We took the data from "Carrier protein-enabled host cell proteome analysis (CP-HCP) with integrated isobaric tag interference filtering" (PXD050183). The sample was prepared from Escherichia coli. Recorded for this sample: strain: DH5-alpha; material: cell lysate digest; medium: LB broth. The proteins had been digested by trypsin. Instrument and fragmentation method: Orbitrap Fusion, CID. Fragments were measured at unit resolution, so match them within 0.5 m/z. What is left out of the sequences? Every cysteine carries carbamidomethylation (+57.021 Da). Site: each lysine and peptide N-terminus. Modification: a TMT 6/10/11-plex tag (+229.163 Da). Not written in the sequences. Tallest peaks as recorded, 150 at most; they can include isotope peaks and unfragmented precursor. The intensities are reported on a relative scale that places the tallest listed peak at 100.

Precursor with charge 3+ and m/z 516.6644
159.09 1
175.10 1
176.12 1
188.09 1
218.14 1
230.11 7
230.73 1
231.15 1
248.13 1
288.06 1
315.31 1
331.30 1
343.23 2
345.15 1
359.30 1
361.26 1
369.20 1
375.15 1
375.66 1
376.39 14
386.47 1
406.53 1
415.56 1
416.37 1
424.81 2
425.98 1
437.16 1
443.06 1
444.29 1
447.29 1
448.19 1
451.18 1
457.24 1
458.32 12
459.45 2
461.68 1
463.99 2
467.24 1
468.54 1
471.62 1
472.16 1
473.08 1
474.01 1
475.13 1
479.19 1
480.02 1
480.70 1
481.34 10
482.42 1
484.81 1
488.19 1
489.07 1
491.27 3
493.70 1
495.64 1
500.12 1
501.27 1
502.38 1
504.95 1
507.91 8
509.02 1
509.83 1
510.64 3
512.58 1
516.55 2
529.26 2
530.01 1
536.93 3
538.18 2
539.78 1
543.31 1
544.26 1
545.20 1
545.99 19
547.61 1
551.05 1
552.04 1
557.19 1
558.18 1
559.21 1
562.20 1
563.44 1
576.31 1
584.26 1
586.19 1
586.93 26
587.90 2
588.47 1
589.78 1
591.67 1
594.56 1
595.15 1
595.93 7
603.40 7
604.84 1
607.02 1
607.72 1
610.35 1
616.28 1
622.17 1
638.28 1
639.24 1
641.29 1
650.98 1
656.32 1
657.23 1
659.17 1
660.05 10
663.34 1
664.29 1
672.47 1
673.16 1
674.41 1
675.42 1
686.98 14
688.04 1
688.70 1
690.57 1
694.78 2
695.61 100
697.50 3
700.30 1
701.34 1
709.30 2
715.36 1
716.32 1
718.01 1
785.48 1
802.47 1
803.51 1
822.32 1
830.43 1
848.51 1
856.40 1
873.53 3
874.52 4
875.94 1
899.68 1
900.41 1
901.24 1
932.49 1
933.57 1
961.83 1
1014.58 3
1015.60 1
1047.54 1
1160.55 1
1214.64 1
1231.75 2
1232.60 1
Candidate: LDEIKDK
Conf.: 0.99
Mods: only the fixed ones
Calculated monoisotopic mass: 1546.9539 Da
Mass error: +11.3 ppm
Intensity explained: 30%
Backbone bonds with an ion: 6 of 6
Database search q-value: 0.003
Organism: Escherichia coli
Cleavage: one end was not made by the enzyme
Residues the ladder does not order: none
Fragment matches: 586.93: b(6)²⁺, 545.99: y(5)²⁺, 376.39: y(1), 458.32: b(2), 481.34: y(4)²⁺, 603.40: y(6)²⁺, 510.64: precursor-H2O³⁺, 491.27: y(2), 536.93: y(5)-H2O²⁺, 424.81: y(3)²⁺, 459.45: b(2) iso1, 343.23: b(1)